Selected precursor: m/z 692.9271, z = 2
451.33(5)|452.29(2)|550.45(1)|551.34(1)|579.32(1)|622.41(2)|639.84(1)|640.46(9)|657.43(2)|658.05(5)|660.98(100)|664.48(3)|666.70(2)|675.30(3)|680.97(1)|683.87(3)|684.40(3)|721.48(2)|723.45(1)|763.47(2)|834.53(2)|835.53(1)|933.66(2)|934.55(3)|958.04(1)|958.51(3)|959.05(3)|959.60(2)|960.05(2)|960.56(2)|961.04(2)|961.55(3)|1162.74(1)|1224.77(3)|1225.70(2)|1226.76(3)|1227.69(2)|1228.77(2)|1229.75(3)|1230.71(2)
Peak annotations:
- 451.33: y1 +K[+304.2071]
- 550.45: y2 +V
- 664.48: y3 +N
- 834.53: y5 +AV
- 933.66: y6 +V
- 622.41: b3 +[+304.2071]-M[+15.9949]VA
- 721.48: b4 +V
- 934.55: b6 +NV
- 683.87: p-H2O++
Assignment: [+304.2071]-M[+15.9949]VAVNVK[+304.2071] 0.90
PTMs: a TMTpro tag on the N-terminus, oxidation on M1 and a TMTpro tag on K7
Calculated mass: 1383.8405 Da
Precursor mass error: -0.6 ppm
Matched intensity: 12%
Bonds covered: 6 of 6
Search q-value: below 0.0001
Source protein: 3-oxoacyl-[acyl-carrier protein] reductase (KY5_7357c, A0A291QLQ4)
Protein positions: 117-123

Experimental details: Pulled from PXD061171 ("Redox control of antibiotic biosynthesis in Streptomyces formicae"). This one is from Streptomyces formicae. Sample details: material: whole-cell biomass; medium: SFM agar; time: 5 days growth. Digest: trypsin. Instrument: Orbitrap Eclipse (fragmentation by CID). Expect fragment mass errors of up to 0.5 m/z.